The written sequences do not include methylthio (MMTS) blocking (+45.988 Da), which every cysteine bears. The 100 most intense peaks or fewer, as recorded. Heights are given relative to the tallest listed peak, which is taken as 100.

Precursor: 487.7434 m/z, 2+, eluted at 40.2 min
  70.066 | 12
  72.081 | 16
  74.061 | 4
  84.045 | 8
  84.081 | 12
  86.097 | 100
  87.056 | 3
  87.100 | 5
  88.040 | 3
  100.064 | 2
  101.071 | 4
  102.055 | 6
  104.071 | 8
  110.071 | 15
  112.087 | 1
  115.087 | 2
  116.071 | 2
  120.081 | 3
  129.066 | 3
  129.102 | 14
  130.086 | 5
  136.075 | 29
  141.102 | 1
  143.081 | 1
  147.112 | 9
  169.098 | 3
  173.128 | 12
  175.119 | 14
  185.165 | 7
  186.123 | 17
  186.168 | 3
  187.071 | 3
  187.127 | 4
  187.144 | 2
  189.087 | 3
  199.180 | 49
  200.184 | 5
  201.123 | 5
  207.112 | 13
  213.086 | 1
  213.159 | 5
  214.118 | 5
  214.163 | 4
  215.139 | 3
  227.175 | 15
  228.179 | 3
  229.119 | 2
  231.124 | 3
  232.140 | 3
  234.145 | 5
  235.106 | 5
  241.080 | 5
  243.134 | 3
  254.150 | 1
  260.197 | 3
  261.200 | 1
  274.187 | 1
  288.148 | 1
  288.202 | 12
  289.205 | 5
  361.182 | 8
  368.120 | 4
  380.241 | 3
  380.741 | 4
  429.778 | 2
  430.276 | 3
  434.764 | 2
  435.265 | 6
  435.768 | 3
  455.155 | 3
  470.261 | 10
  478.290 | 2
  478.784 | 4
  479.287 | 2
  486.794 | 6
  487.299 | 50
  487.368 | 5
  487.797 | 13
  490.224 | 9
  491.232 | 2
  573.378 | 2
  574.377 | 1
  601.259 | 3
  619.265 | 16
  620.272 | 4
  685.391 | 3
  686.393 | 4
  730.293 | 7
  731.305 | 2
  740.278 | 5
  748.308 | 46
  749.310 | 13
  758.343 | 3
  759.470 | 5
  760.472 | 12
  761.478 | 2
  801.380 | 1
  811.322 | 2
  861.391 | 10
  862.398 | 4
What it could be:
1. LLEEEERG (99%)
Mods: none | Chemical formula: C40H67N11O17 | Explained intensity: 41% | Protein match: GDP-Man:Man(3)GlcNAc(2)-PP-Dol alpha-1,2-mannosyltransferase (ALG11, P53954) | Protein's organism: Saccharomyces cerevisiae | Precursor neutral mass: 973.472 Da
Ion assignments: 232.140: y2 +RG | 361.182: y3 +E | 490.224: y4 +E | 619.265: y5 +E | 748.308: y6 +E | 861.391: y7 +L | 227.175: b2 +LL | 601.259: y5-H2O | 730.293: y6-H2O | 199.180: a2 | 215.139: int LE-CO | 243.134: int LE | 84.045: immonium E-H2O | 86.097: immonium L/I | 102.055: immonium E | 112.087: immonium R-NH3 | 87.100: immonium L/I isotope | 200.184: a2 isotope | 228.179: b2 isotope | 491.232: y4 isotope | 620.272: y5 isotope | 749.310: y6 isotope | 862.398: y7 isotope

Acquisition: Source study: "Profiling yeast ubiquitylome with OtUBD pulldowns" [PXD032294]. Source organism: Saccharomyces cerevisiae. Cleavage enzyme: trypsin. For these measurements the instrument was Q Exactive.